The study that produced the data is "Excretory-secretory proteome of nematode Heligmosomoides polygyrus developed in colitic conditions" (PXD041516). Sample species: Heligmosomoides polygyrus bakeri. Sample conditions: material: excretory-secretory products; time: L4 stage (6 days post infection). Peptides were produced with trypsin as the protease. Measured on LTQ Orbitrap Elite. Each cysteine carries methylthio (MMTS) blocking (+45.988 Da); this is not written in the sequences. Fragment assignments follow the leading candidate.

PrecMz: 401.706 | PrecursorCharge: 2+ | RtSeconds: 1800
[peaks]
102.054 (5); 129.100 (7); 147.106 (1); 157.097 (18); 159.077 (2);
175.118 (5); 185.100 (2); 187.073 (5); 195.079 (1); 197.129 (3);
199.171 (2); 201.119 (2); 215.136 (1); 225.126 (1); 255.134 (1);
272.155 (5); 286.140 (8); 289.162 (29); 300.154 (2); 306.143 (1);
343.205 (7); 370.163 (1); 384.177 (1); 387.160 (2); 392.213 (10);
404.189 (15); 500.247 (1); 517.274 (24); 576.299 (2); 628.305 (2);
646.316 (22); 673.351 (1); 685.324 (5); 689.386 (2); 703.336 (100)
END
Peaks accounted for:
ion	m/z
y(1)	175.118
y(2)	289.162
y(3)	404.189
y(4)	517.274
y(5)	646.316
y(6)	703.336
b(2)	157.097
b(3)	286.140
y(3)-NH3	387.160
y(4)-NH3	500.247
y(6)-H2O	685.324
a(2)	129.100
int GE-CO	159.077
int GE	187.073
int GEL	300.154
immonium E	102.054
Interpretation: VGELDNR 99%
Monoisotopic mass: 801.3981 Da; Share of listed intensity explained: 84%; Bonds covered: 6 of 6; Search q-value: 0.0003; Neutral mass: 801.397 Da